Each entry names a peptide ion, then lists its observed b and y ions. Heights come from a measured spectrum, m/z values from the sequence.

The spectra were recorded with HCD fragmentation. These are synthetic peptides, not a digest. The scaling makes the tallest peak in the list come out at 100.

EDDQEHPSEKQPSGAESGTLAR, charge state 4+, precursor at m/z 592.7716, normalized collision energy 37
175.119 37 y1
245.077 5 b2
246.156 45 y2
359.240 50 y3
460.288 34 y4
517.309 72 y5
523.267 5 y11^2
604.341 100 y6
733.384 31 y7
804.421 8 y8
807.908 4 y16^2
861.442 28 y9
948.474 20 y10
1045.527 45 y11
1067.391 7 b9

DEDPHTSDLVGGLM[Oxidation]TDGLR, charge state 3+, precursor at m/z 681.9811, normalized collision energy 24
175.119 22 y1
245.077 10 b2
288.203 4 y2
345.224 18 y3
354.671 18 y6^2
360.104 4 b3
411.213 20 y7^2
439.724 20 y8^2
460.251 18 y4
468.234 50 y9^2
505.707 16 b9^2
517.769 22 y10^2
555.241 6 b10^2
561.299 60 y5
583.752 8 b11^2
612.262 22 b12^2
668.804 16 b13^2
675.340 4 y13^2
708.334 66 y6
742.322 6 b14^2
794.393 6 y15^2
821.419 18 y7
842.920 18 y16^2
878.440 22 y8
897.322 22 b8
935.461 100 y9
1010.406 94 b9
1034.530 6 y10
1109.475 44 b10
1166.496 12 b11
1223.517 34 b12
1336.602 8 b13

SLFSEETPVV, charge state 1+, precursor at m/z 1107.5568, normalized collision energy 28
201.123 15 b2
217.155 5 y2
314.207 100 y3
348.192 27 b3
415.255 64 y4
435.224 15 b4
544.298 4 y5
564.266 18 b5
693.309 35 b6
760.372 4 y7
794.357 70 b7
891.409 9 b8
990.478 13 b9

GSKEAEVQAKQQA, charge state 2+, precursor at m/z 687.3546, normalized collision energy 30
218.114 50 y2
273.156 50 b3
346.172 50 y3
402.198 67 b4
473.235 50 b5
474.267 67 y4
545.304 67 y5
578.801 33 b11^2
602.278 50 b6
615.328 50 y11^2
642.831 100 b12^2
673.363 67 y6
701.346 100 b7
772.431 50 y7
829.405 50 b8
900.442 50 b9
901.474 50 y8
972.511 67 y9
1028.537 50 b10
1101.553 50 y10

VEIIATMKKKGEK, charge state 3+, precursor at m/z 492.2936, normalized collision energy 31
147.113 3 y1
229.118 47 b2
333.177 6 y3
342.202 5 b3
424.755 1 y7^2
443.757 2 b8^2
461.272 4 y4
475.279 9 y8^2
510.797 31 y9^2
567.339 46 y10^2
589.367 5 y5
623.881 100 y11^2
688.403 61 y12^2
717.462 5 y6
848.502 4 y7
949.550 7 y8
1020.587 14 y9
1133.671 2 y10

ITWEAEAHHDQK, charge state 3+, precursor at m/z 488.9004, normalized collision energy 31
147.113 20 y1
215.139 57 b2
264.132 2 y4^2
275.171 56 y2
332.662 5 y5^2
368.180 7 y6^2
390.198 19 y3
432.702 5 y7^2
468.220 41 y8^2
527.257 50 y4
532.741 60 y9^2
625.781 100 y10^2
664.316 30 y5
676.305 87 y11^2
735.353 40 y6
864.396 30 y7
935.433 79 y8
1064.476 54 y9

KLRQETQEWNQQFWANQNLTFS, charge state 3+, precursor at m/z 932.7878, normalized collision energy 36
106.050 6 y1
242.186 5 b2
253.118 100 y2
354.166 10 y3
398.287 10 b3
442.751 8 b7^2
507.272 23 b8^2
526.346 4 b4
600.312 27 b9^2
655.389 15 b5
657.333 29 b10^2
721.363 35 b11^2
756.436 9 b6
785.392 43 b12^2
858.926 38 b13^2
884.495 16 b7
951.966 15 b14^2
987.484 24 b15^2
1013.537 39 b8
1044.506 13 b16^2
1108.535 11 b17^2
1165.557 11 b18^2
1199.617 15 b9
1313.660 10 b10

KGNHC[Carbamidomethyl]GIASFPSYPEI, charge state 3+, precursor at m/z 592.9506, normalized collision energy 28
132.102 28 y1
261.145 6 y2
327.642 1 b6^2
358.197 100 y3
384.185 3 b7^2
419.703 5 b8^2
437.226 3 b4
463.219 9 b9^2
521.261 5 y4
536.753 28 b10^2
585.280 16 b11^2
608.293 3 y5
628.796 35 b12^2
654.278 1 b6
705.345 3 y6
710.327 32 b13^2
758.854 3 b14^2
767.362 6 b7
823.375 10 b15^2
838.399 6 b8
925.431 6 b9
1072.499 25 b10
1256.584 3 b12
1419.647 2 b13

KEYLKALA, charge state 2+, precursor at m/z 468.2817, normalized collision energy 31
203.139 100 y2
258.145 60 b2
367.216 45 b6^2
402.271 80 y4
421.208 25 b3
423.758 50 b7^2
515.355 40 y5
534.292 90 b4
662.387 60 b5
678.419 60 y6
733.424 85 b6
807.461 50 y7

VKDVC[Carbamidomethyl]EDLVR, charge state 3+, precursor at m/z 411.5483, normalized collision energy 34
175.119 75 y1
194.139 2 y3^2
228.171 14 b2
274.187 68 y2
301.652 2 b5^2
343.198 41 b3
387.271 100 y3
396.189 3 y6^2
442.266 11 b4
502.298 82 y4
567.285 10 y9^2
602.297 4 b5
631.341 38 y5
731.339 1 b6
791.372 13 y6
846.366 3 b7
890.440 9 y7
1005.467 12 y8